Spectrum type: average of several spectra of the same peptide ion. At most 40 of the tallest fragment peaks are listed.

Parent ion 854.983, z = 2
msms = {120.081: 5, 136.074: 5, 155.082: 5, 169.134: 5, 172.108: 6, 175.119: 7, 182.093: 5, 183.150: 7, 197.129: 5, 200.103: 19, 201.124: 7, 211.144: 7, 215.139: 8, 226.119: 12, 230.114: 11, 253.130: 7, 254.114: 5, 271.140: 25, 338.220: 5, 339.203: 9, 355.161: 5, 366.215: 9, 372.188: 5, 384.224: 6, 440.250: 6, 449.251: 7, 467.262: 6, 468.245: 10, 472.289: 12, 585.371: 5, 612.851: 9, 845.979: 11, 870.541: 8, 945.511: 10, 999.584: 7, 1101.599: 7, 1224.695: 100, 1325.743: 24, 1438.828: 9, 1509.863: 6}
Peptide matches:
#1 QAALTPQETALISPIR | firm, 99%
Explained intensity: 83%; Bonds covered: 9 of 15; Order taken from the database: Q1-A2, P6-Q7, T9-L11, S13-I15
Peaks accounted for:
y11 1224.70
b3 271.14
y12 1325.74
b2 200.10
y4 472.29
PQ internal 226.12
p-H2O^2 845.98
b5-NH3 468.25
y13 1438.83
b4-H2O 366.22
y11^2 612.85
y8 870.54
LT internal 215.14
b3-H2O 253.13
y1 175.12
IS internal 201.12
y9 999.58
PI-CO internal 183.15
PI internal 211.14
LTPQ internal 440.25
y14 1509.86
b5-H2O 467.26
a2 172.11
b4 384.22
b3-NH3 254.11
LT-H2O internal 197.13
PQE internal 355.16
b2-H2O 182.09
y5 585.37

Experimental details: The sample is from Escherichia coli. Fragmentation by HCD.